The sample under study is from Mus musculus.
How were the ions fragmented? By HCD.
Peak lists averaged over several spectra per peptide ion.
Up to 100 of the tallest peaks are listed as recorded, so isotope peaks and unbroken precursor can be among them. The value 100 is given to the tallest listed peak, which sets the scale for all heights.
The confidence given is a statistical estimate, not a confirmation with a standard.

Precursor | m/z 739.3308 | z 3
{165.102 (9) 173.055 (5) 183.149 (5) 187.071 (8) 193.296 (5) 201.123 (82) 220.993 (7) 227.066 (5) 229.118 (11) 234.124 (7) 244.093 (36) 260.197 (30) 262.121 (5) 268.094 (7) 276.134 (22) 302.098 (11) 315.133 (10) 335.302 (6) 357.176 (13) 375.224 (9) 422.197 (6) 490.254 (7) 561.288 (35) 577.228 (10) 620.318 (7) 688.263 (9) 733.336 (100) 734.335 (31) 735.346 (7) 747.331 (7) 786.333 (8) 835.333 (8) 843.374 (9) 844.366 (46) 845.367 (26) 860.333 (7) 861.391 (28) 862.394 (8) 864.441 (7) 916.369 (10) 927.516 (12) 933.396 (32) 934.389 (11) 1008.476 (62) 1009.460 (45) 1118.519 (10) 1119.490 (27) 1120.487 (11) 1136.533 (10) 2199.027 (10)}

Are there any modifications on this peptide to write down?
No.

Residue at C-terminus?
Lysine [K].

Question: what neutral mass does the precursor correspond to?
2214.971 Da, where the mass equals 3 times (m/z − 1.00728).

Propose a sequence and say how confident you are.
DLQDAENFFQFQGDADDLK (0.99)

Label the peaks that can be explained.
173.055: internal GD, 187.071: internal DA, 201.123: a2, 229.118: b2, 234.124: internal NF-CO, 244.093: internal QD, 260.197: y2, 262.121: internal NF, 276.134: internal FQ, 302.098: internal DAD, 315.133: internal QDA, 357.176: b3, 375.224: y3, 422.197: y8-H2O^2+, 490.254: y4, 561.288: y5, 733.336: y7, 734.335: y7 13C, 735.346: y7 13C2, 786.333: b7, 843.374: y8-H2O, 844.366: y8-NH3, 845.367: y8-NH3 13C, 861.391: y8, 862.394: y8 13C, 916.369: b8-NH3, 933.396: b8, 934.389: b8 13C, 1008.476: y9, 1118.519: y10-H2O, 1119.490: y10-NH3, 1120.487: y10-NH3 13C, 1136.533: y10

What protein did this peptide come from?
Spectrin beta chain, erythrocytic (Sptb, P15508), residues 730 to 748.

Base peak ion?
m/z 733.336 is labelled y7, which refers to the last 7 residues (GDADDLK), charge 1+.

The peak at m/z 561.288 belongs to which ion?
The identity of the m/z 561.288 peak is y5: the last 5 residues (ADDLK), charge 1+.